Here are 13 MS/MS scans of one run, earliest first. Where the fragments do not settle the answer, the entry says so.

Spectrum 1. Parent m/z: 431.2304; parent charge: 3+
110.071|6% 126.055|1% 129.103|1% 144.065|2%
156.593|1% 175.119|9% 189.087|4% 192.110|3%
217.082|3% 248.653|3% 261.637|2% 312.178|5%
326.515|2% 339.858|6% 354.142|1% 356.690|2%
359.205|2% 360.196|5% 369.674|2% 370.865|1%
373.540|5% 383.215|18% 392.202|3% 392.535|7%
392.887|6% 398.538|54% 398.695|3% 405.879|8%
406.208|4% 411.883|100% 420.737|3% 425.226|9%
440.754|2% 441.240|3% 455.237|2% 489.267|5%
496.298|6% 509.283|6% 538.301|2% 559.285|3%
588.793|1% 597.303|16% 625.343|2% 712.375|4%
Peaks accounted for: none
Candidate: unassigned

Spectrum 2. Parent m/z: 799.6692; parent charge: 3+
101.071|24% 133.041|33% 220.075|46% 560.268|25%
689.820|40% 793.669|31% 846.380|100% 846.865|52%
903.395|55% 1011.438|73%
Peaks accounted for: none
Candidate: no reliable match

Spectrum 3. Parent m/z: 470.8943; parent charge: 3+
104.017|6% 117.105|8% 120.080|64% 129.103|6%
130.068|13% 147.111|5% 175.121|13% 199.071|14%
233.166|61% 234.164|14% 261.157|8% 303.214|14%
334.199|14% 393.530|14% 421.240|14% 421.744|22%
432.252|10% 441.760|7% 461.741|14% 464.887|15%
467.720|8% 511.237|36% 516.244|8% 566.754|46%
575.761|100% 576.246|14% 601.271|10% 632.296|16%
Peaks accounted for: none
Candidate: unknown

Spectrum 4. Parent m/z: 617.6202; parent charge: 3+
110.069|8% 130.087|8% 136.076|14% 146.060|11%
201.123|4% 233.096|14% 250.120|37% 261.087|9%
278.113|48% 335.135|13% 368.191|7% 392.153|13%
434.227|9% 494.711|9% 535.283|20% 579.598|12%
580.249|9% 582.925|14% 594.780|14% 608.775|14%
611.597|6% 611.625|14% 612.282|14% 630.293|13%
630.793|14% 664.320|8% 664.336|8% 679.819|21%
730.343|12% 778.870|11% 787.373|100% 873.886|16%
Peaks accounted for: 110.069 = H immonium, 136.076 = Y immonium, 201.123 = internal TV, 250.120 = a2, 261.087 = b2-NH3, 278.113 = b2, 335.135 = b3, 392.153 = b4, 494.711 = y8^2, 594.780 = y10^2, 611.625 = prec-H2O^3, 630.293 = y11^2, 630.793 = y11^2 M+1, 679.819 = y12^2, 730.343 = y13^2, 778.870 = y15-NH3^2, 787.373 = y15^2
Candidate: NYGGTVAVTE[+14.0157]SGHTC[+57.0215]QR
Match confidence: 30%
Other contenders: something else (70%)

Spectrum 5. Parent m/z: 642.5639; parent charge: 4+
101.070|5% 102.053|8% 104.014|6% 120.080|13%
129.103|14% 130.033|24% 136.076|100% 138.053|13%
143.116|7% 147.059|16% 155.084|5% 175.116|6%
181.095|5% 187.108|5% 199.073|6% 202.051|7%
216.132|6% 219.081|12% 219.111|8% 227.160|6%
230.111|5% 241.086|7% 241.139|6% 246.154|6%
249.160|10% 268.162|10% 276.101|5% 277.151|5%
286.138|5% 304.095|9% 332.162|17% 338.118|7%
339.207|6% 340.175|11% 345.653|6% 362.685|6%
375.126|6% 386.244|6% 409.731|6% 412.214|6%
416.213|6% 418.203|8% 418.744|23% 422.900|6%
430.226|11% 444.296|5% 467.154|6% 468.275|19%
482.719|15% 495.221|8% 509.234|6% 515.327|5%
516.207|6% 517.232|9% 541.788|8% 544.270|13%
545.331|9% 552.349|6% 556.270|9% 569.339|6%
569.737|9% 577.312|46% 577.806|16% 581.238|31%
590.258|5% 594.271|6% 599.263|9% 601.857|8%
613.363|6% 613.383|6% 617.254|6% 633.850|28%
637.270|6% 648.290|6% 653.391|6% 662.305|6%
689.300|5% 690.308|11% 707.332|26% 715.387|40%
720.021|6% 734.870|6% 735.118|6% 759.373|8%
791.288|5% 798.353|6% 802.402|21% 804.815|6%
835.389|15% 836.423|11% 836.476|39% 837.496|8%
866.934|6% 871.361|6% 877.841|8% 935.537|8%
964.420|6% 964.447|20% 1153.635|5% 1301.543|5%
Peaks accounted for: 101.070 = Q immonium, 102.053 = E immonium, 136.076 = Y immonium, 175.116 = y1, 187.108 = internal SV, 216.132 = b2, 219.081 = internal AM[+15.9949], 246.154 = y2, 249.160 = internal YL-CO, 276.101 = internal EC[+71.0371]-CO, 277.151 = internal YL, 304.095 = internal EC[+71.0371], 332.162 = internal LAM[+15.9949], 345.653 = b6-NH3^2, 409.731 = y8-H2O^2, 412.214 = b4-H2O, 418.203 = b7^2, 418.744 = y8^2, 422.900 = y12^3, 430.226 = b4, 444.296 = y4, 467.154 = internal EC[+71.0371]Y, 468.275 = y9^2, 482.719 = b8^2, 495.221 = internal YLAM[+15.9949], 515.327 = y5, 541.788 = y10^2, 544.270 = b5, 569.737 = b9^2, 577.312 = y11^2, 633.850 = y12^2, 690.308 = b6-NH3, 707.332 = b6, 715.387 = y13^2, 802.402 = y14^2, 835.389 = b7, 836.476 = y8, 866.934 = y15^2, 935.537 = y9, 964.447 = b8, 1153.635 = y11, 1301.543 = b10
Candidate: KSVDNYQEC[+71.0371]YLAM[+15.9949]VPSHAVVAR
Match confidence: 90%
Chemical formula: C111H175N31O35S2
Calculated monoisotopic mass: 2566.2308 Da
Backbone bonds with an ion: 16 of 21

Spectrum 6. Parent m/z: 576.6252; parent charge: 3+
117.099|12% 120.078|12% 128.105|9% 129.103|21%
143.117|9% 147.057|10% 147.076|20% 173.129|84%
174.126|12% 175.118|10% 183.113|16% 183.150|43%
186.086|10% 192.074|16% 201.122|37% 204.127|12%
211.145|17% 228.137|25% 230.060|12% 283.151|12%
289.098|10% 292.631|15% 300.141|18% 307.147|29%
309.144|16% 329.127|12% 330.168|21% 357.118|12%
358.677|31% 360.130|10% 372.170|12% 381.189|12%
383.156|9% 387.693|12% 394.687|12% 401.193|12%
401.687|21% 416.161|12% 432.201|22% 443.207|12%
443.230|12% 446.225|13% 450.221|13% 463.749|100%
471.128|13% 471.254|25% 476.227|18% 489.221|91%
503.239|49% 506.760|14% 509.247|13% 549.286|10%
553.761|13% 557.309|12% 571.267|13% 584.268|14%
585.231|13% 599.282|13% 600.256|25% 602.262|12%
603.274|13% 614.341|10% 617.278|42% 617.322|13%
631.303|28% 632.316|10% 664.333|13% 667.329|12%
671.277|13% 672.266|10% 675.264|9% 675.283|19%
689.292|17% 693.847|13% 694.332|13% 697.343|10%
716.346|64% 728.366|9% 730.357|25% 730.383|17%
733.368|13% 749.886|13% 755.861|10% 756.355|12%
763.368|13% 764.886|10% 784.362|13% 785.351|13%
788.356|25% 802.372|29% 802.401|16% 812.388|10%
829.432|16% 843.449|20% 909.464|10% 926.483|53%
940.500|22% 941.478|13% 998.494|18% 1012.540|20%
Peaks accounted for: 173.129 = a2, 175.118 = y1, 183.113 = b2-H2O, 201.122 = b2, 309.144 = y5^2, 330.168 = b3, 358.677 = y6^2, 360.130 = internal AC[+71.0371]N, 432.201 = y3, 463.749 = y8^2, 489.221 = y4, 600.256 = y5-NH3, 617.278 = y5, 664.333 = y11^2, 671.277 = b6-H2O, 672.266 = b6-NH3, 689.292 = b6, 716.346 = y6, 755.861 = y13-NH3^2, 784.362 = b7-H2O, 785.351 = b7-NH3, 802.372 = b7, 829.432 = y7, 909.464 = y8-NH3, 926.483 = y8
Candidate: TVEAC[+71.0371]NLPIVQGPC[+57.0215]R
Match confidence: 75%
Other contenders: something else (25%)

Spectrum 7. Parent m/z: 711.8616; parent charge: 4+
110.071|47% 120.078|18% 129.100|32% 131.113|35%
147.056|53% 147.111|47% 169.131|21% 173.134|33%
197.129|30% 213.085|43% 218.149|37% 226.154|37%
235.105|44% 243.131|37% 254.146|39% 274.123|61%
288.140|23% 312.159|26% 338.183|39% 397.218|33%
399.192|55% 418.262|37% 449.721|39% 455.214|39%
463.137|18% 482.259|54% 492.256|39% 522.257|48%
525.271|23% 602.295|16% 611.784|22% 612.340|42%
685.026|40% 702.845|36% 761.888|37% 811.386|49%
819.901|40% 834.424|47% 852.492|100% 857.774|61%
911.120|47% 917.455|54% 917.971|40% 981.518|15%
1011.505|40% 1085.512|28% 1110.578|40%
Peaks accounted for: 110.071 = H immonium, 147.111 = y1, 197.129 = internal PV, 213.085 = internal PD, 218.149 = y2, 243.131 = internal LE, 274.123 = b2, 338.183 = internal LSH, 418.262 = y4, 449.721 = b8^2, 455.214 = internal PDLE, 482.259 = y9-H2O^2, 612.340 = y11^2, 761.888 = y14^2, 811.386 = b15^2, 852.492 = y8, 857.774 = y24^3, 911.120 = y25^3, 917.455 = y17^2, 981.518 = y9, 1011.505 = b9, 1110.578 = y10
Candidate: LC[+57.0215]AGC[+57.0215]PK[+14.0157]PIPVDSPDLEEPLSHSIAK
Match confidence: 35%
Other contenders: something else (65%)

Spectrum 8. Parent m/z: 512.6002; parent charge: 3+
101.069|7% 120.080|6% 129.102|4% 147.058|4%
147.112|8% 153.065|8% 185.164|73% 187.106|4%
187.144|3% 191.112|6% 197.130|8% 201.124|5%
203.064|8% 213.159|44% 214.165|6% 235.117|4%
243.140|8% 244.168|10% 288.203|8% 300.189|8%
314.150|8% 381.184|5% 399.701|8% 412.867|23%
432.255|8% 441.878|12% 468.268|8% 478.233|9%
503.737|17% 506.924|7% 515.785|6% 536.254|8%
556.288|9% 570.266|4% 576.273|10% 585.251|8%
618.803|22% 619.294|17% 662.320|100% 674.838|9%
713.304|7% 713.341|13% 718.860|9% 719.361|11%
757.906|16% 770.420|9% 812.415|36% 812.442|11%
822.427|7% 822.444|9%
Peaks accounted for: 120.080 = F immonium, 185.164 = a2, 201.124 = internal LS, 213.159 = b2, 288.203 = y2, 300.189 = b3, 506.924 = prec-NH3^3, 570.266 = y10^2, 618.803 = y11^2, 662.320 = y12^2, 718.860 = y13^2, 719.361 = y13^2 M+1, 822.444 = b9
Candidate: VLSPAGPEAQFELR with a sodium ion in place of a proton (+21.982 Da) (unlocalised)
Match confidence: 40%
Other contenders: something else (60%)

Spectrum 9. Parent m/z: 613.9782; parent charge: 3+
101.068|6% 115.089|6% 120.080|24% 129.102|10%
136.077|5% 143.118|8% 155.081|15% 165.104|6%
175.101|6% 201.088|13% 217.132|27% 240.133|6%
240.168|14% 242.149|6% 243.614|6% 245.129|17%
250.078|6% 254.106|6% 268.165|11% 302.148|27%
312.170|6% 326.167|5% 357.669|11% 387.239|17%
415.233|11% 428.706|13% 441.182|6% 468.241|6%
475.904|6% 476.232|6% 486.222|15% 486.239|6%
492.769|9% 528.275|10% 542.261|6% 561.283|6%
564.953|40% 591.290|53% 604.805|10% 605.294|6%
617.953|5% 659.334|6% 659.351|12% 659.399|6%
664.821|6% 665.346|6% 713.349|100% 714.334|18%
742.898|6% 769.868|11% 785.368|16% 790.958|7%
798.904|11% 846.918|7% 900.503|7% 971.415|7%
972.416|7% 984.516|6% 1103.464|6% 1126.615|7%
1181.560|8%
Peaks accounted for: 120.080 = F immonium, 155.081 = internal PG, 217.132 = a2, 242.149 = internal AAV, 243.614 = y3^2, 245.129 = b2, 268.165 = internal PGI, 302.148 = b3, 326.167 = internal PLD, 357.669 = y5^2, 387.239 = a4, 415.233 = b4, 428.706 = y7^2, 468.241 = internal PLDAA, 486.222 = y3, 564.953 = y15^3, 591.290 = y10^2, 659.351 = b6, 664.821 = y11^2, 713.349 = y12^2, 714.334 = y5, 785.368 = y6, 846.918 = y15^2, 984.516 = b9, 1181.560 = y10
Candidate: FPGIPFPLDAAVEC[+57.0215]HR[+14.0157]
Match confidence: 45%
Other contenders: FPGIPFPLDAAVE[+14.0157]C[+57.0215]HR (40%)

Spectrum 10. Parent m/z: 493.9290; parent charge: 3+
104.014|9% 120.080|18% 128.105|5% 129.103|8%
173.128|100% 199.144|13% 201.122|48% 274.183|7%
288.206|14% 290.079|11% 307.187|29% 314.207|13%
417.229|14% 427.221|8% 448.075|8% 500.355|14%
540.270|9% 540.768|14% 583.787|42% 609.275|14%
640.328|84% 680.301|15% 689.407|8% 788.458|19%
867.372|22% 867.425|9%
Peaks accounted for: 173.128 = a2, 201.122 = b2, 288.206 = y2, 307.187 = y5^2, 314.207 = b3, 427.221 = y11^3, 540.270 = y9^2, 583.787 = y10^2, 640.328 = y11^2
Candidate: SLLSELSDPVELR with a sodium ion in place of a proton (+21.982 Da); the site is not settled
Match confidence: 40%
Other contenders: something else (60%)

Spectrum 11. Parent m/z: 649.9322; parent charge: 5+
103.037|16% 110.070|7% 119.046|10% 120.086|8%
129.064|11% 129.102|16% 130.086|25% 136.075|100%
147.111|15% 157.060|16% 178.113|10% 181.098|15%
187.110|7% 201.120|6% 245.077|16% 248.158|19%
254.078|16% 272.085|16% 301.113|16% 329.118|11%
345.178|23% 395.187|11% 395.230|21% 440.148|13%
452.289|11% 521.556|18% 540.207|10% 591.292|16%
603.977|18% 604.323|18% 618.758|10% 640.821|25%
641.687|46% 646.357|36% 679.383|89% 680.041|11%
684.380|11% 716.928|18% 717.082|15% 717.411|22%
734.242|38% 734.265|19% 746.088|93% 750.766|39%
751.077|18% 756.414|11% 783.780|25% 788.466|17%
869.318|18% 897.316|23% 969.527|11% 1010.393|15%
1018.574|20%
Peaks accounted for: 110.070 = H immonium, 129.102 = y1-H2O, 130.086 = y1-NH3, 136.075 = Y immonium, 147.111 = y1, 245.077 = internal ED, 345.178 = y3-H2O, 641.687 = y16^3, 679.383 = y17^3, 717.082 = y18^3, 717.411 = y18^3 M+1, 734.242 = b6, 746.088 = y19^3, 783.780 = y20^3, 788.466 = y7, 869.318 = a7, 897.316 = b7, 1010.393 = b8, 1018.574 = y17^2
Candidate: MPC[+57.0215]TEDYLSLILNRLC[+57.0215]VLHEKTPVSEK
Match confidence: 80%
Other contenders: something else (20%)

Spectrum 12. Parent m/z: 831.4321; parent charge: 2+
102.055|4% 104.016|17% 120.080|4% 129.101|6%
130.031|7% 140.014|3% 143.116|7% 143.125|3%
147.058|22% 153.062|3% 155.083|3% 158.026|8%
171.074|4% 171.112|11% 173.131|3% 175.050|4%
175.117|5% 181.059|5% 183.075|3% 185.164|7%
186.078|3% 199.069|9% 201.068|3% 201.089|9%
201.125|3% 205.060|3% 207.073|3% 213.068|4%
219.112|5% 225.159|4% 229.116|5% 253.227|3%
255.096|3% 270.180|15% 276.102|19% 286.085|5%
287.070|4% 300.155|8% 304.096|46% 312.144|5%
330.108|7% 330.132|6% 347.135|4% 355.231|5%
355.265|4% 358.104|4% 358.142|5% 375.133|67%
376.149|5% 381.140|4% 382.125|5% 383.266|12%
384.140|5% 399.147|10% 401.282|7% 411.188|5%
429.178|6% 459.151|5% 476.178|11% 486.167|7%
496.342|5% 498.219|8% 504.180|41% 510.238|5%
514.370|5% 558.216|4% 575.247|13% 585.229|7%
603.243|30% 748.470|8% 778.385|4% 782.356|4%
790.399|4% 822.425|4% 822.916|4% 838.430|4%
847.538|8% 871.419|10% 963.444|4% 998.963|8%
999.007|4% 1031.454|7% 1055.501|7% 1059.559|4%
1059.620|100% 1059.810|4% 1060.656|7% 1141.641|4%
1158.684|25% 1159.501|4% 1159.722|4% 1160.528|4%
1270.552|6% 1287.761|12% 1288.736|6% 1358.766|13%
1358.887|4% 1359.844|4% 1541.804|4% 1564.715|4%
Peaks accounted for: 102.055 = E immonium, 120.080 = F immonium, 147.058 = a1, 175.117 = y1, 183.075 = internal EA-H2O, 201.089 = internal EA, 229.116 = internal EV, 276.102 = a2, 286.085 = b2-H2O, 300.155 = internal AEV, 304.096 = b2, 330.132 = internal EAE, 347.135 = a3, 375.133 = b3, 401.282 = y3, 476.178 = a4, 486.167 = b4-H2O, 504.180 = b4, 514.370 = y4, 575.247 = a5, 585.229 = b5-H2O, 603.243 = b5, 748.470 = y6, 822.425 = prec-H2O^2, 822.916 = prec-NH3^2, 847.538 = y7, 1059.620 = y9, 1158.684 = y10, 1358.766 = y12
Candidate: C[+71.0371]EAEVPDVSFLLLR
Match confidence: 75%
Other contenders: something else (25%)

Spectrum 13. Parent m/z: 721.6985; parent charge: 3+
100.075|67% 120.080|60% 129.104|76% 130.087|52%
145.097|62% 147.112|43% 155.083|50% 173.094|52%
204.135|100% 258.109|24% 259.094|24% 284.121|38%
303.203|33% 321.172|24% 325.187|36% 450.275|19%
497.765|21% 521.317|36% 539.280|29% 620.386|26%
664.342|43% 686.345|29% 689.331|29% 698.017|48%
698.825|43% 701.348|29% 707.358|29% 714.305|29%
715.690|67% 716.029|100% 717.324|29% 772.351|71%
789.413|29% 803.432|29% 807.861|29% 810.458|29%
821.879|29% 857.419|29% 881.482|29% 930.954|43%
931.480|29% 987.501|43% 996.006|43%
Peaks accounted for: 120.080 = F immonium, 129.104 = y1-H2O, 130.087 = y1-NH3, 145.097 = a2, 147.112 = y1, 155.083 = b2-H2O, 173.094 = b2, 204.135 = y2, 284.121 = b3-H2O, 303.203 = y3, 450.275 = y4, 521.317 = y5, 620.386 = y6, 664.342 = y17^3, 698.017 = y18^3, 698.825 = b12^2, 715.690 = prec-H2O^3, 716.029 = prec-NH3^3, 772.351 = b13^2, 821.879 = b14^2, 857.419 = b15^2, 881.482 = y8, 930.954 = b16^2, 931.480 = y16^2, 987.501 = y17-NH3^2, 996.006 = y17^2
Candidate: ATEEQLKTVMENFVAFVGK with a sodium ion in place of a proton (+21.982 Da) (unlocalised)
Match confidence: 90%

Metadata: Cleaved with trypsin. The method of fragmentation was HCD.